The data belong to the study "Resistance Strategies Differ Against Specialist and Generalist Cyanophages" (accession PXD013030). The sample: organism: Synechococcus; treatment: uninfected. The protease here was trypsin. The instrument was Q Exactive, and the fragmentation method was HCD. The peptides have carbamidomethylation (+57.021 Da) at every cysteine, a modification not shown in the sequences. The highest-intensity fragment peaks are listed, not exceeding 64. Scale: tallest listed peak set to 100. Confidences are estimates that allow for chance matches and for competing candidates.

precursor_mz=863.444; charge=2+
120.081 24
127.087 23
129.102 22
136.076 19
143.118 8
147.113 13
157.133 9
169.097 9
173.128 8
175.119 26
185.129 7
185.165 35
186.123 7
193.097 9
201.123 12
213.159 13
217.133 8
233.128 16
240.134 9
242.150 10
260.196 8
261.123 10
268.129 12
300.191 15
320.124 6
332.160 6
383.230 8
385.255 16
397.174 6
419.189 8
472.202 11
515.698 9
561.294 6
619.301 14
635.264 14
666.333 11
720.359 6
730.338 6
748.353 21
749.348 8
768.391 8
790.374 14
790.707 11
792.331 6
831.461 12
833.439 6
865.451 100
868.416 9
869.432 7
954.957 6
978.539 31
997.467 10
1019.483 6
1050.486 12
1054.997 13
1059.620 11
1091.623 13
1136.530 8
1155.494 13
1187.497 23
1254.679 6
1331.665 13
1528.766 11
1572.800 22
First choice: ALDGDYILPGPGGDPIR
Chance of being right: 0.99
Modifications: none | Cleavages seen: 8 of 16 | Precursor neutral mass: 1724.873 Da | Order not shown by the fragments: A1-L2, D3-D5, G10-D14, P15-I16
Peak annotations:
175.119 → y1
385.255 → y3
768.391 → y8
865.451 → y9
978.539 → y10
1091.623 → y11
1254.679 → y12
185.129 → b2
472.202 → b5
635.264 → b6
748.353 → b7
730.338 → b7-H2O
157.133 → a2
720.359 → a7
136.076 → imm. Y